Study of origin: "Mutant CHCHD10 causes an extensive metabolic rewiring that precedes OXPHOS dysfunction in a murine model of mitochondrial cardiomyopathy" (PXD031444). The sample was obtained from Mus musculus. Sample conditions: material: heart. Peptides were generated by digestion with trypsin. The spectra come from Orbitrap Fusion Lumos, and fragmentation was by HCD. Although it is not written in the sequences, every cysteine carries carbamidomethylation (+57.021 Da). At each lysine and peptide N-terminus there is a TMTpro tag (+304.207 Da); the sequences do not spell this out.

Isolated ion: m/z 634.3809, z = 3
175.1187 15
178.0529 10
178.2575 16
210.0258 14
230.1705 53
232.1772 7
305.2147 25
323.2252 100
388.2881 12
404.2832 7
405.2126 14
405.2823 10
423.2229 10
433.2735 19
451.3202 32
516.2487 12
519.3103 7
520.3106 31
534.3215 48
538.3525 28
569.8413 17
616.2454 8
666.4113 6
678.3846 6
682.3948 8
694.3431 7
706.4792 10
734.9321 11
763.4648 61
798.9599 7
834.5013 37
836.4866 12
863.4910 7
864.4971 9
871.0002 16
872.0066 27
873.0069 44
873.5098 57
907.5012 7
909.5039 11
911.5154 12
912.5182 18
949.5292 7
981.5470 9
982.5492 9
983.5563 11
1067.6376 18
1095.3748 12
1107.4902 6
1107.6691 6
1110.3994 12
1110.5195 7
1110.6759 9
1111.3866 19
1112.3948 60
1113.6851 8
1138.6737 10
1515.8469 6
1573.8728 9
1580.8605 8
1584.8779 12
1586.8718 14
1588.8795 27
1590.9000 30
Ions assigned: 451.3202 [y1 +K], 538.3525 [y2 +S], 666.4113 [y3 +Q], 763.4648 [y4 +P], 834.5013 [y5 +A], 949.5292 [y6 +D], 734.9321 [y8²⁺ +SK], 433.2735 [b1 +Q], 520.3106 [b2 +S], 1067.6376 [b4 +KD], 534.3215 [b4²⁺], 1138.6737 [b5 +A], 569.8413 [b5²⁺], 682.3948 [b7²⁺ +PQ], 405.2823 [a1], 1110.6759 [a5], 305.2147 [whole tag]
Candidate: QSKDAPQSK
Estimated confidence: 99%
Modified residues: only the fixed ones
Precursor error: +0.5 ppm
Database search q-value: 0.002
From protein: 2,4-dienoyl-CoA reductase [(3E)-enoyl-CoA-producing], mitochondrial (Decr1, Q9CQ62)
Precursor neutral mass: 1900.121 Da